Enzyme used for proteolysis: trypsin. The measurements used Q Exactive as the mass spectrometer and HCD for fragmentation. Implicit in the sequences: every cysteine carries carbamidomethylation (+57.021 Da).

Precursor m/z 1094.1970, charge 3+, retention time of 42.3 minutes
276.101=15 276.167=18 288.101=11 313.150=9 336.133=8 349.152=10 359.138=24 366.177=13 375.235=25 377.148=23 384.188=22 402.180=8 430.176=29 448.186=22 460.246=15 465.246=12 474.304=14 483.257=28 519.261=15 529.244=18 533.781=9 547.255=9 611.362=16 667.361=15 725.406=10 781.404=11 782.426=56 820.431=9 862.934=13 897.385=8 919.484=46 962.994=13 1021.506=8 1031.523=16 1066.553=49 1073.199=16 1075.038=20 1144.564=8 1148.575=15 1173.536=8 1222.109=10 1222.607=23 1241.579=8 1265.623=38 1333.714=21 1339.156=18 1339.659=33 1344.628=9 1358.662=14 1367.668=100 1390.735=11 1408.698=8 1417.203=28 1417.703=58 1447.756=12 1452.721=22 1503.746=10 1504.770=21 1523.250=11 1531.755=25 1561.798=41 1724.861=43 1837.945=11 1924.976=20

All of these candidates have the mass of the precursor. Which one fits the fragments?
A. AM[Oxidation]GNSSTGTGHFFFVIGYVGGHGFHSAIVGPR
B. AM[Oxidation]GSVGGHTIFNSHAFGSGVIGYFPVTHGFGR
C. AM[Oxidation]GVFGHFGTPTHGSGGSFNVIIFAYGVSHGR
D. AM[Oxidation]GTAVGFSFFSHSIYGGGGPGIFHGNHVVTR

Answer: D, AM[Oxidation]GTAVGFSFFSHSIYGGGGPGIFHGNHVVTR.

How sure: near certain
What each peak is: y26^2 = 1367.668 | y27^2 13C = 1417.703 | y7 = 782.426 | y9 = 1066.553 | y8 = 919.484 | y17 = 1724.861 | y16 = 1561.798 | y24^2 = 1265.623 | y25^2 13C = 1339.659 | b5-18 = 430.176 | b6-64 = 483.257 | y27^2 = 1417.203 | y3 = 375.235 | y30^2 = 1531.755 | b4-18 = 359.138 | y23^2 13C = 1222.607 | b4 = 377.148 | b5-64 = 384.188 | b5 = 448.186 | y28^2 = 1452.721 | y15 = 1504.770 | y12 = 1333.714 | y21^2 = 1075.038 | y19 = 1924.976 | b6-18 = 529.244 | y25^2 = 1339.156 | y2 = 276.167 | y20^2 = 1031.523 | y5 = 611.362 | y8^2 = 460.246 | y12^2 = 667.361 | a6 = 519.261 | y22^2 = 1148.575 | b3 = 276.101 | y4 = 474.304 | y26-18^2 = 1358.662 | y19^2 = 962.994 | y17^2 = 862.934 | y14 = 1447.756 | y13 = 1390.735 | y18 = 1837.945 | y16^2 = 781.404 | y30-17^2 = 1523.250 | a4 = 349.152 | y23^2 = 1222.109 | y6 = 725.406 | b6 = 547.255 | y9^2 = 533.781 | b4-64 = 313.150 | y30^3 = 1021.506 | y27-17^2 = 1408.698